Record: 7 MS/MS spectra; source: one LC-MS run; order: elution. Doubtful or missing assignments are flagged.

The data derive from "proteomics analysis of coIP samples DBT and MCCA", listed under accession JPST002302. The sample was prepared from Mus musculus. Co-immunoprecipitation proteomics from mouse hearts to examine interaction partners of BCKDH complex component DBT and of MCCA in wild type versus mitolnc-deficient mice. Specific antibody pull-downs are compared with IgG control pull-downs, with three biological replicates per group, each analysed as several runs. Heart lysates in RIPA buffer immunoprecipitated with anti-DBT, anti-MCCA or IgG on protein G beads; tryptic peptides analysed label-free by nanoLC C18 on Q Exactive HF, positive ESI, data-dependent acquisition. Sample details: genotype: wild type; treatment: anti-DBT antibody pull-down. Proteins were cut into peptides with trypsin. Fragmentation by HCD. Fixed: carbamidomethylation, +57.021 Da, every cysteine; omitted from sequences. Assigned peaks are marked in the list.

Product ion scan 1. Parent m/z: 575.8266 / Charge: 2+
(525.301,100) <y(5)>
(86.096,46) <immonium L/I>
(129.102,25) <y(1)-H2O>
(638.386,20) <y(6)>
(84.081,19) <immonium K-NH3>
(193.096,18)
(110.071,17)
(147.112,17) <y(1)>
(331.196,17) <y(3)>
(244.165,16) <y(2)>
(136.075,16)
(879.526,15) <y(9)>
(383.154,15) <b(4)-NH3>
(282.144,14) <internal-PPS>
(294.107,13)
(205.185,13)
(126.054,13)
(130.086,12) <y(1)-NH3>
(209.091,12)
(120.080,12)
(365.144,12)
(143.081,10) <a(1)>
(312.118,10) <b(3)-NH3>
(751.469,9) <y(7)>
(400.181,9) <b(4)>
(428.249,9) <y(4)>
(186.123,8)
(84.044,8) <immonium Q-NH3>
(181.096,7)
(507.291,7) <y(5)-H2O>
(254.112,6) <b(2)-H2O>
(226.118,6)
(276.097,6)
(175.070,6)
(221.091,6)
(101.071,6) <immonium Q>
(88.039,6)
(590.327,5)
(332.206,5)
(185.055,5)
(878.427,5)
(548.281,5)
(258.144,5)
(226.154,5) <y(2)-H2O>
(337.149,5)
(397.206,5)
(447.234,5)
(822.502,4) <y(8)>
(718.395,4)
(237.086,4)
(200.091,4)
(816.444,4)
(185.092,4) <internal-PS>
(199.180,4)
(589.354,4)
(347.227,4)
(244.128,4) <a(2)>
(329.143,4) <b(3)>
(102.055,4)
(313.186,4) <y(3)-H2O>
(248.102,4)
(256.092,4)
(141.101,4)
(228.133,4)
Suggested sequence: [Acetyl]-QTGAILPPSPK (85%)

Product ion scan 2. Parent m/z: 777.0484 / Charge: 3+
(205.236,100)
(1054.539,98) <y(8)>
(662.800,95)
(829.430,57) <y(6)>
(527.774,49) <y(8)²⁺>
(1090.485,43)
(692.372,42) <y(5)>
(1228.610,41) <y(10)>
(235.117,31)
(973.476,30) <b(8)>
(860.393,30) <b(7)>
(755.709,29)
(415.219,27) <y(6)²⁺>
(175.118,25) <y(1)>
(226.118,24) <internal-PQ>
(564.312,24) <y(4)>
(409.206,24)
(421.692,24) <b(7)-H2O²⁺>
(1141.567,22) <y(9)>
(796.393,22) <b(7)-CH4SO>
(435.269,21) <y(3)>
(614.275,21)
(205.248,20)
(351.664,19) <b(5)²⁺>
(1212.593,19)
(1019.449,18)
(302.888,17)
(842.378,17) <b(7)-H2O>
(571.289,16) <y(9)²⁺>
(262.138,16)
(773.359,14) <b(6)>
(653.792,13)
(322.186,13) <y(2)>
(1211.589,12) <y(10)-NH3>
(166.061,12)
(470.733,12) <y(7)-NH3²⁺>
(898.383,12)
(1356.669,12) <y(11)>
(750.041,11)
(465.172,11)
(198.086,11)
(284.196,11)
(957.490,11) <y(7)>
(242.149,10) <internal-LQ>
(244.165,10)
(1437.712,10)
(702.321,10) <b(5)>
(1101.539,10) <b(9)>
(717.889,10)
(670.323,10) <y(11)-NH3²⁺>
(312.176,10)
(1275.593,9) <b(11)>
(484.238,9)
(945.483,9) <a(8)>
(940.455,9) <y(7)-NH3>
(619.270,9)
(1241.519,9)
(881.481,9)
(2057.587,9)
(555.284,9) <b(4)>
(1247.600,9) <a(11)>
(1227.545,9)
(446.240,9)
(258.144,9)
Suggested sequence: [Acetyl]-IRENM[Oxidation]ASLQSSPQHQELFR (85%)

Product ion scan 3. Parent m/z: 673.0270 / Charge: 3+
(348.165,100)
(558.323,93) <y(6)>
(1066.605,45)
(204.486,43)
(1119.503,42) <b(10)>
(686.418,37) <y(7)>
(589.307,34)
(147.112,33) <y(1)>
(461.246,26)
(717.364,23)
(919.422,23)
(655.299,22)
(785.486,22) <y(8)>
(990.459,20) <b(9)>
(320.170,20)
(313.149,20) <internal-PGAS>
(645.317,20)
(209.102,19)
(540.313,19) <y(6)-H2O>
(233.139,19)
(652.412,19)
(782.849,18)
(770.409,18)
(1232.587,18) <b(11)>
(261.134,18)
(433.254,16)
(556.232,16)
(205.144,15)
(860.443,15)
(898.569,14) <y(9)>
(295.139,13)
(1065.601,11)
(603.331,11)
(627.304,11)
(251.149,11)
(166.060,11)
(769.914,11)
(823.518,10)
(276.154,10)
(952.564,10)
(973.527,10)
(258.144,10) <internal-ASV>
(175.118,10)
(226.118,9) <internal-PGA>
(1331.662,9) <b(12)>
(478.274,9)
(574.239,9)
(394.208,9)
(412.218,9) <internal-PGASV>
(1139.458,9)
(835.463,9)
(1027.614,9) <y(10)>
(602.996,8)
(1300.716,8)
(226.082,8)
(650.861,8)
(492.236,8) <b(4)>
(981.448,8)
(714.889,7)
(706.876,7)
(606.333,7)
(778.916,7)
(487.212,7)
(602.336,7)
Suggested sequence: EVQLQESGPELVKPGASVK, carrying a sodium ion in place of a proton (+21.982 Da) at an undetermined site (40%)

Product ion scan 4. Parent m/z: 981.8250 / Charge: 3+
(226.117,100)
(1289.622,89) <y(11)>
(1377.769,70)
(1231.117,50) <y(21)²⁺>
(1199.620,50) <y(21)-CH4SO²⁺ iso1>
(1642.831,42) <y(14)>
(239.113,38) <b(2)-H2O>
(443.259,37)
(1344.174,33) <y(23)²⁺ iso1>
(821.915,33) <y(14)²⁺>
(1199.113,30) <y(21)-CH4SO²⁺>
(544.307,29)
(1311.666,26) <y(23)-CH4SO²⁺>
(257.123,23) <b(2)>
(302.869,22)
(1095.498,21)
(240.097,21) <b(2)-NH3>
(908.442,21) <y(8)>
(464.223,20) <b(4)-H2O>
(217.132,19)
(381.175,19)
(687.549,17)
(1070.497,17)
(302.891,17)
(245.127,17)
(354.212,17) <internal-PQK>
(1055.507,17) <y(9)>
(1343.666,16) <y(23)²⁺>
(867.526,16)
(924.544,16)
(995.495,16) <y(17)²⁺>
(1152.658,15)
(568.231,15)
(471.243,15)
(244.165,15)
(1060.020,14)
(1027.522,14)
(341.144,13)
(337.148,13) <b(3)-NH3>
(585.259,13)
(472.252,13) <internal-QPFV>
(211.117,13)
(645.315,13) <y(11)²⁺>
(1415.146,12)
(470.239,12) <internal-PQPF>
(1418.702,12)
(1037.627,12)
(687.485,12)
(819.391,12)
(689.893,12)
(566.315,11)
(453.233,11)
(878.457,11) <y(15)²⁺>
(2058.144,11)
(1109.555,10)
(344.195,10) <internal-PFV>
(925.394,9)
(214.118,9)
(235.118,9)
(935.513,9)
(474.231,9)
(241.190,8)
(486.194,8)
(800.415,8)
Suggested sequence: QQPQPFVQSM[Oxidation]LPQKPHFGAVEETFR at M+1 (90%)

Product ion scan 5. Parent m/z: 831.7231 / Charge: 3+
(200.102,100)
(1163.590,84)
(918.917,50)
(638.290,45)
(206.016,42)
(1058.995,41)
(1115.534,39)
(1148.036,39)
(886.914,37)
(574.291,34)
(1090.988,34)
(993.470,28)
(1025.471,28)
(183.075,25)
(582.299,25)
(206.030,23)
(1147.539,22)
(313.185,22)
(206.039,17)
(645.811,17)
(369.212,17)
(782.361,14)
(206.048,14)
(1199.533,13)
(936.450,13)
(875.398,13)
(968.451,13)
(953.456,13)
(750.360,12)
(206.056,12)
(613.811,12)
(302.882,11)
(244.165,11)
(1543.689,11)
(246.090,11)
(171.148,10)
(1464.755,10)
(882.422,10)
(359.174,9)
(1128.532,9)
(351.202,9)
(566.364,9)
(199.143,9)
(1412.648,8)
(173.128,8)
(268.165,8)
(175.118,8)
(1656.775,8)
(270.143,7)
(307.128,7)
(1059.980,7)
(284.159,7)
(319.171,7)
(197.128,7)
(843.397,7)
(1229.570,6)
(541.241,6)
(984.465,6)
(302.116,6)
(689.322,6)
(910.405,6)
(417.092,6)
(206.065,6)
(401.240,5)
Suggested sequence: unknown

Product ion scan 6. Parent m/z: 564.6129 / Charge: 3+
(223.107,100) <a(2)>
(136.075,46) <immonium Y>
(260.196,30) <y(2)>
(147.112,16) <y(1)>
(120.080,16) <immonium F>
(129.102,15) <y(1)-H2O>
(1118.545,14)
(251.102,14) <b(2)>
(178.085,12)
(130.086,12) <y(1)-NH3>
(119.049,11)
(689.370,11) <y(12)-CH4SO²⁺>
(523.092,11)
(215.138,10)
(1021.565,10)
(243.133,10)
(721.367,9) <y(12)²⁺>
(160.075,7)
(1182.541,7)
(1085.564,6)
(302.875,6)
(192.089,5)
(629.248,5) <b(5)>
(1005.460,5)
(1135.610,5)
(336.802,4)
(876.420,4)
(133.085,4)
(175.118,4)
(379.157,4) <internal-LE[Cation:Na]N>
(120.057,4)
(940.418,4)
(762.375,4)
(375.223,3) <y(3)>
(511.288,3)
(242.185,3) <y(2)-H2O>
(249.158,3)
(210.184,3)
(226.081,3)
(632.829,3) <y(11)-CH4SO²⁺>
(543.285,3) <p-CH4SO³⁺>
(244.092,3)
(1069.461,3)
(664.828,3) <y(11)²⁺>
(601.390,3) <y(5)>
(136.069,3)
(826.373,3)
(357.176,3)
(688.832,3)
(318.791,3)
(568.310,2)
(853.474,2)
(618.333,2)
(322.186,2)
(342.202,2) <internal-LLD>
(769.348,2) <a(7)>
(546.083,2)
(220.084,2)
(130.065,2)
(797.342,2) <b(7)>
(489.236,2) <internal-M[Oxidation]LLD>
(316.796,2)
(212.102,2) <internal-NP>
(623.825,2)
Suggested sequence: SYLENPAFM[Oxidation]LLDLK + a sodium ion in place of a proton (+21.982 Da) (site open) (90%)

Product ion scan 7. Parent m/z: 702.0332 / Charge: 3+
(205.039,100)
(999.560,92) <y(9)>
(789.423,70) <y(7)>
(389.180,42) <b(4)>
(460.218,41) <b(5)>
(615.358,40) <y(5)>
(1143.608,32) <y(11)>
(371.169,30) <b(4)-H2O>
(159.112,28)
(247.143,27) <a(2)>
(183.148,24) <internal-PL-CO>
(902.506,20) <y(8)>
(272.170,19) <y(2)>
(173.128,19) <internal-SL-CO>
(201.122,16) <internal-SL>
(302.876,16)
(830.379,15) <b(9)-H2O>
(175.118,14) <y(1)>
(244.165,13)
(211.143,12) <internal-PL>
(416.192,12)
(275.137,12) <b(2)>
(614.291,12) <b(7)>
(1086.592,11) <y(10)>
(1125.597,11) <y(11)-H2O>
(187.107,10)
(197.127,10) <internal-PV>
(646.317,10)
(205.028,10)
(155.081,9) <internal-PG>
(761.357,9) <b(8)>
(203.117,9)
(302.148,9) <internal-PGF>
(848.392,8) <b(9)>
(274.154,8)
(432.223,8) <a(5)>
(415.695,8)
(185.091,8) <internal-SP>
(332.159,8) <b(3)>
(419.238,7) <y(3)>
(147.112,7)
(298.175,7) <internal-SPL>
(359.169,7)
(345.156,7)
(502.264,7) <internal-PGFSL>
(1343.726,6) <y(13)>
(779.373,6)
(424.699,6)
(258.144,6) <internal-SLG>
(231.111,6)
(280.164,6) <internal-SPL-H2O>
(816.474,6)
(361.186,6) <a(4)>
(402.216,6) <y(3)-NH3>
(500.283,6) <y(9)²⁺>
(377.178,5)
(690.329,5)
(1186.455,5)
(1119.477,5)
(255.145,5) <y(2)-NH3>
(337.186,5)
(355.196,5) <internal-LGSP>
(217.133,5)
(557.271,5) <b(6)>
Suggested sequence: [Delta:H(2)C(2)]-TFGGAPGFSLGSPLSSPVFPR (85%)